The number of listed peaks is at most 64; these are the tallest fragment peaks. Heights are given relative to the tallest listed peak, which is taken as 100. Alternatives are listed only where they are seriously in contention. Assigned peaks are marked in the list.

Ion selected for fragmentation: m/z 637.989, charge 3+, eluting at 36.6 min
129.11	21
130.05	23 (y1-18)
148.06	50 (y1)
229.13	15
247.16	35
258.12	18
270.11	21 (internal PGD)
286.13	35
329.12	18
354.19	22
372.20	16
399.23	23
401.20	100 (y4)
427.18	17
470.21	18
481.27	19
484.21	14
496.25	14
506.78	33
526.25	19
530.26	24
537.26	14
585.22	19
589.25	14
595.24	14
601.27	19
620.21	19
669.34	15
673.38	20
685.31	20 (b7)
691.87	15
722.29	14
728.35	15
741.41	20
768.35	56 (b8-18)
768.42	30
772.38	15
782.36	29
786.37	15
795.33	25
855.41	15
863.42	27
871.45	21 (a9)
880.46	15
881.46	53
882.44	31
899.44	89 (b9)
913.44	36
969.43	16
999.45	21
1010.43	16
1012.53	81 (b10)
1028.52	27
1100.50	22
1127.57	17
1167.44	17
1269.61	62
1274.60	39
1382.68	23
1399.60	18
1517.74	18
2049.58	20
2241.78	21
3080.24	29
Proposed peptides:
1) VPGDQTSTIIQELEPGVE	90%
PTMs: none | Monoisotopic mass: 1910.9473 Da | Bonds covered: 5 of 17 | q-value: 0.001 | Protein match: Tenascin (TNC, P24821) | Species: Homo sapiens | Observed mass: 1910.945 Da

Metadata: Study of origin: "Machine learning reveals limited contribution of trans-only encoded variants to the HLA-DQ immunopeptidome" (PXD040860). The sample was taken from Homo sapiens. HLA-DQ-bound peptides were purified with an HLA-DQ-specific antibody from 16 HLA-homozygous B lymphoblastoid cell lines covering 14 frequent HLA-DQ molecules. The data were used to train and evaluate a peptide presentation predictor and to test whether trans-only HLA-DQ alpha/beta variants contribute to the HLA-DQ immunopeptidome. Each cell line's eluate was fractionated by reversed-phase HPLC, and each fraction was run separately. The sample: run type: fraction series; strain: IHW09052; material: HLA-homozygous B lymphoblastoid cells; medium: RPMI with 15% fetal bovine serum and sodium pyruvate; extract: HLA-DQ-bound peptides (SPVL3 antibody affinity eluate); fraction: RP-HPLC fraction 24. The peptides went into the measurement without being digested by a protease. Measurements were performed with TripleTOF 5600 as the instrument.